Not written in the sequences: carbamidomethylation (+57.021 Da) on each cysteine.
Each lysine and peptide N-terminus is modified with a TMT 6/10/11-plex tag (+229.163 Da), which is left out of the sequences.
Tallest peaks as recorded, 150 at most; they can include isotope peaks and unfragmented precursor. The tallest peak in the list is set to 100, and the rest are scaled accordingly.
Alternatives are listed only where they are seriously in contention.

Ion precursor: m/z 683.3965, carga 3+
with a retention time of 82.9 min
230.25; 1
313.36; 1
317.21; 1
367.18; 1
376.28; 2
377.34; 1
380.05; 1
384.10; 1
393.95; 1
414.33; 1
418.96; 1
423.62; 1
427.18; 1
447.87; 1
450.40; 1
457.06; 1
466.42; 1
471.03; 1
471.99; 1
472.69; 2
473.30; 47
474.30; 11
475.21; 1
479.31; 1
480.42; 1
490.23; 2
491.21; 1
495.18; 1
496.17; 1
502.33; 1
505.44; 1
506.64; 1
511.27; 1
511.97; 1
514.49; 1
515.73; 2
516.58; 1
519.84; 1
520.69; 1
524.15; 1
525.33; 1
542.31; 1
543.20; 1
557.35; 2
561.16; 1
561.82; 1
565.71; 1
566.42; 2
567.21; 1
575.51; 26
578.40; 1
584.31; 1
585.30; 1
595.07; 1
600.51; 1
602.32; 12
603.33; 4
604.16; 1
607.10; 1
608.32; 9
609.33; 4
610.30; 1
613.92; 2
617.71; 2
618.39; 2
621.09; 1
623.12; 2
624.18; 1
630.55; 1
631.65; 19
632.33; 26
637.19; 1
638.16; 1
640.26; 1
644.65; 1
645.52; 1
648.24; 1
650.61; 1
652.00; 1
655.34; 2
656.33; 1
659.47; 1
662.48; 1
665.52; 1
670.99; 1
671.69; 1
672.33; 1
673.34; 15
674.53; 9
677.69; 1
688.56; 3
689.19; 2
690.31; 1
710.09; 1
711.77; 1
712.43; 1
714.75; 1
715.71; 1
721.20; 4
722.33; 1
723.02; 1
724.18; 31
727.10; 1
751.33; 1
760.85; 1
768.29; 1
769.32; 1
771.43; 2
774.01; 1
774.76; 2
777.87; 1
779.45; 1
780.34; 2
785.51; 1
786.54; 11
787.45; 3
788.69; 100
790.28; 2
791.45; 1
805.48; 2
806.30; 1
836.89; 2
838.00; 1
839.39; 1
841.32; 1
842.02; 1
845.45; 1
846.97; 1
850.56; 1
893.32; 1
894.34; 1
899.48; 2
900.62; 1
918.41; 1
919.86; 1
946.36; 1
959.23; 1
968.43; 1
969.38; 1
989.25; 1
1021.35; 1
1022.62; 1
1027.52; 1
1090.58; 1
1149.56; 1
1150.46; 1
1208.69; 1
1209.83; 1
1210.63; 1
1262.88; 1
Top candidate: HQIPMGQQILAEPK (confidence 99%)
Mods: only the fixed ones; Elemental formula: C86[13C]8H156N22[15N]2O24S; Calculated monoisotopic mass: 2047.1654 Da; Precursor error: +1.1 ppm; Explained intensity: 71%; Bond coverage: 7 of 13; Protein match: Adenosine kinase (PAPYR_5694, A0ABQ8UGW6); Position in protein: 32-45; Taxon: Paratrimastix pyriformis; Stretches of unproven order: H1-I3, P4-Q8
Assigned peaks: 473.30 [y2], 602.32 [y3], 673.34 [y4], 786.54 [y5], 721.20 [y11^2], 608.32 [b3], 575.51 [b8^2], 632.33 [b9^2], 688.56 [b10^2], 724.18 [b11^2], 788.69 [b12^2], 836.89 [b13^2], 474.30 [y2 13C], 603.33 [y3 13C], 609.33 [b3 13C], 787.45 [y5 13C]

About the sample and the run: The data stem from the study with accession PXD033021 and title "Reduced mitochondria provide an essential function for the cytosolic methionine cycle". organism=Paratrimastix pyriformis. Experimental condition: material: cells; tmt channels: differential centrifugation subcellular fractions (LOPIT). Proteins were cut into peptides with trypsin. MS/MS on Orbitrap Fusion, fragmentation by CID. MS2 resolution: low (0.5 m/z tolerance).